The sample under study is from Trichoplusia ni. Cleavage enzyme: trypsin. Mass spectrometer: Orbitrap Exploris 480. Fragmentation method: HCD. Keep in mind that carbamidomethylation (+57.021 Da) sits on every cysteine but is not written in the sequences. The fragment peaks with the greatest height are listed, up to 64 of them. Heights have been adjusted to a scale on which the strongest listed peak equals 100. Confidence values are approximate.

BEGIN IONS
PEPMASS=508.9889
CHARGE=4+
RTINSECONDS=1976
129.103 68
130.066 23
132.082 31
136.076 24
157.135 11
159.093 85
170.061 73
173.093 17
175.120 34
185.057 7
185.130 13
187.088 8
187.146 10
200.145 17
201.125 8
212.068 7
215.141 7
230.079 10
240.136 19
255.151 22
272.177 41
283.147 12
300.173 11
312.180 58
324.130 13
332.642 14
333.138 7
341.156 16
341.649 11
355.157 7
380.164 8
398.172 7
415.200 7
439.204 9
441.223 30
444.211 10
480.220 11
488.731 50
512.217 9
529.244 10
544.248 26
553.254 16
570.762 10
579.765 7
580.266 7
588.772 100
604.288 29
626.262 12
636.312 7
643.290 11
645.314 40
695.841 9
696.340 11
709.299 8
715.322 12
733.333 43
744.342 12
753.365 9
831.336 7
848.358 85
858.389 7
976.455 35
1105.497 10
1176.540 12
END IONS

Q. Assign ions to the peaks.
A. {"136.076": "imm. Y", "157.135": "internal-LA-CO", "159.093": "imm. W", "175.120": "y1+", "185.130": "internal-LA", "187.146": "internal-TL-CO", "215.141": "internal-TL", "230.079": "internal-DN", "272.177": "a2+", "300.173": "b2+", "312.180": "y2+", "415.200": "b3+", "441.223": "y3+", "444.211": "internal-AEKD", "480.220": "y7-NH3++", "488.731": "y7++", "512.217": "b4-NH3+", "529.244": "b4+", "544.248": "y8-H2O++", "553.254": "y8++", "579.765": "y9-H2O++", "580.266": "y9-H2O++ isotope", "588.772": "y9++", "604.288": "y4+", "626.262": "b5-NH3+", "636.312": "y10-H2O++", "643.290": "b5+", "645.314": "y10++", "695.841": "y11++", "696.340": "y11++ isotope", "715.322": "y5-H2O+", "733.333": "y5+", "744.342": "b6+", "831.336": "y6-NH3+", "848.358": "y6+", "858.389": "y14-H2O++", "976.455": "y7+", "1105.497": "y8+", "1176.540": "y9+"}

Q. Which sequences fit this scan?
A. WLDNNTLAEKDEYEHR [secure, 99%]